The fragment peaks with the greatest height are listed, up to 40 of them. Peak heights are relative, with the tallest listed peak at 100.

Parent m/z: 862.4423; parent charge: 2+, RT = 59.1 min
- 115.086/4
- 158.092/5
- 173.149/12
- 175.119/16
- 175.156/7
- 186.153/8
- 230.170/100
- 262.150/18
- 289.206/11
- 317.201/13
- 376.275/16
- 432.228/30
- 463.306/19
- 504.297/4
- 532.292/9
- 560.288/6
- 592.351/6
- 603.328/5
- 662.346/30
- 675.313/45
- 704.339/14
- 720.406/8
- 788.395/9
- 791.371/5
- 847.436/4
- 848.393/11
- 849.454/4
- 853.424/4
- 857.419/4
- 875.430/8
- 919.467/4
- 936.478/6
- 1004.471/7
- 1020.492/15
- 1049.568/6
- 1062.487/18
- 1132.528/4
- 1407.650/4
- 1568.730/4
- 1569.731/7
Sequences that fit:
1. (tmt)-SDQDLSEQESK(tmt) (confidence 99%)
Modified residues: a TMT 6/10/11-plex tag on the N-terminus and a TMT 6/10/11-plex tag on K11; Theoretical neutral mass: 1722.8678 Da; Precursor error: +1.3 ppm; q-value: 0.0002; From protein: Sacsin (SACS, Q9NZJ4); Residues: 1343-1353; Species: Homo sapiens; Observed mass: 1722.870 Da
Ions assigned: 230.17 tag ion, 289.21 a1, 317.20 b1, 376.28 y1, 432.23 b2, 463.31 y2, 532.29 a3, 560.29 b3, 592.35 y3, 675.31 b4, 704.34 y10²⁺, 720.41 y4, 788.40 b5, 847.44 a6, 849.45 y5, 853.42 precursor-H2O²⁺, 857.42 b6-H2O, 875.43 b6, 936.48 y6, 1004.47 b7, 1049.57 y7, 1132.53 b8

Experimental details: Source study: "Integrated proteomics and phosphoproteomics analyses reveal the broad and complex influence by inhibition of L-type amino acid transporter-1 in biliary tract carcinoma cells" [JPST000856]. The analysed material came from Homo sapiens. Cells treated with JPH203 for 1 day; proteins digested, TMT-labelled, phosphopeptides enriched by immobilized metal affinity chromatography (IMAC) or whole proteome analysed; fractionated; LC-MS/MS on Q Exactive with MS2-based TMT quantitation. Peptides were produced with trypsin as the protease. These spectra were measured on Q Exactive.